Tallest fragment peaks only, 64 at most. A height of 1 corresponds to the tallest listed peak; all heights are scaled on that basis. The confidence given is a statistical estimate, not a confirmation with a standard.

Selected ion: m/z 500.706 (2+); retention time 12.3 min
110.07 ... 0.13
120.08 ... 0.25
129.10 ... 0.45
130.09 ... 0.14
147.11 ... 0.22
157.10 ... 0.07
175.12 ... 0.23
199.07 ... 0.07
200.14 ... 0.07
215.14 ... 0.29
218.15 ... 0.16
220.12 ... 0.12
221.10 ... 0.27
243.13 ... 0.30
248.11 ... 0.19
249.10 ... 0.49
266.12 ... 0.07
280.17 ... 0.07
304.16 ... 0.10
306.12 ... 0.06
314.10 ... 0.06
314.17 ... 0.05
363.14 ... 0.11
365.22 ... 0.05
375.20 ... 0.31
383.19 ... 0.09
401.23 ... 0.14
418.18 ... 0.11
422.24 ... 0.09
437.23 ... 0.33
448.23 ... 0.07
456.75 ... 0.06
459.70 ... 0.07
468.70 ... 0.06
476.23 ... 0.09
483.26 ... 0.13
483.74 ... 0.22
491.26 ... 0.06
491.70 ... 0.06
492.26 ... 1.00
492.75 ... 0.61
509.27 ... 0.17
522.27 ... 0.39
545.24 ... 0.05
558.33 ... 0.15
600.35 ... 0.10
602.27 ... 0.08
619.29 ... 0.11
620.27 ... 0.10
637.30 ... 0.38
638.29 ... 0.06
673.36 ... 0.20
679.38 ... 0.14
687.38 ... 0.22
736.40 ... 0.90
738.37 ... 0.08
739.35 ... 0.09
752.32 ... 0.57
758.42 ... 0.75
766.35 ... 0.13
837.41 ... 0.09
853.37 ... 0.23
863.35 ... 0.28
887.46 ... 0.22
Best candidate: M(+15.99)TDDFAER (secure)
Mods: oxidation on M1
Calculated monoisotopic mass: 999.3968 Da
Share of listed intensity explained: 21%
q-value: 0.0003
From protein: methylmalonyl-CoA mutase (Amuc_1983, B2UNS8)
Observed mass: 999.397 Da
Fragment ions: 752.32: y6 | 522.27: y4 | 637.30: y5 | 375.20: y3 | 120.08: immonium F | 175.12: y1 | 853.37: y7 | 418.18: y7-H2O++ | 304.16: y2 | 620.27: y5-NH3 | 491.70: precursor-H2O++
Probably mixed in: QHGGLSGFAK, 2+, precursor 501.26. Ions: 147.11: y1 | 218.15: y2 | 266.12: b2 | 365.22: y3 | 422.24: y4 | 509.27: y5 | 679.38: y7 | 736.40: y8

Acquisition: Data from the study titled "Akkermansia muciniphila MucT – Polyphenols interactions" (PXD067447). Taxon: Akkermansia muciniphila ATCC BAA-835. Sample conditions: strain: MucT (ATCC BAA-835); material: cells; medium: basal medium; treatment: vehicle control; time: 21 h. The digest was prepared with trypsin. Acquisition details: instrument Orbitrap Exploris 480, fragmentation HCD.